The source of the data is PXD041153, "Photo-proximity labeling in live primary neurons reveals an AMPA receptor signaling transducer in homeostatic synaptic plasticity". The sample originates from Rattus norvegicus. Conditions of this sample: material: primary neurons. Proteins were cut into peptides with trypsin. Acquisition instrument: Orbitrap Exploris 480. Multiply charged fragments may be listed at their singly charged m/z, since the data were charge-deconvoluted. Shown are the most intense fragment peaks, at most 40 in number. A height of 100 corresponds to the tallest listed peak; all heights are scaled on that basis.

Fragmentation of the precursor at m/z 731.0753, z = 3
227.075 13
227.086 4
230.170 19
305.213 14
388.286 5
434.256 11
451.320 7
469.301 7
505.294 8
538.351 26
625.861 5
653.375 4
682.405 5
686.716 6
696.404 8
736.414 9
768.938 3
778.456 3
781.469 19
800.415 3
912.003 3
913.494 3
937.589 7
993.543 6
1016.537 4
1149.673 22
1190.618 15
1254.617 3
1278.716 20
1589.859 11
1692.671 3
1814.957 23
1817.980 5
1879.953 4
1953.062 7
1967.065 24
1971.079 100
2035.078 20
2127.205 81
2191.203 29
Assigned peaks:
451.320,y1 +K(tmtpro)
538.351,y2 +S
653.375,y3 +D
800.415,y4 +M(ox)
913.494,y5 +L
1254.617,y8 +PDE
434.256,b1 +(tmtpro)-E
505.294,b2 +A
937.589,b3 +K(tmtpro)
469.301,b3^2
1149.673,b5 +PD
1278.716,b6 +E
696.404,b7^2 +L
736.414,y4-64
1190.618,y8-64
1589.859,b9-64
2191.203,precursor
305.213,intact tag
Putative IDs:
1) (tmtpro)-EAK(tmtpro)PDELM(ox)DSK(tmtpro) (favoured)
2) (tmtpro)-EAK(tmtpro)PEDLM(ox)DSK(tmtpro) (outside chance)
The evidence is split between these peptides.
Observed mass: 2190.204 Da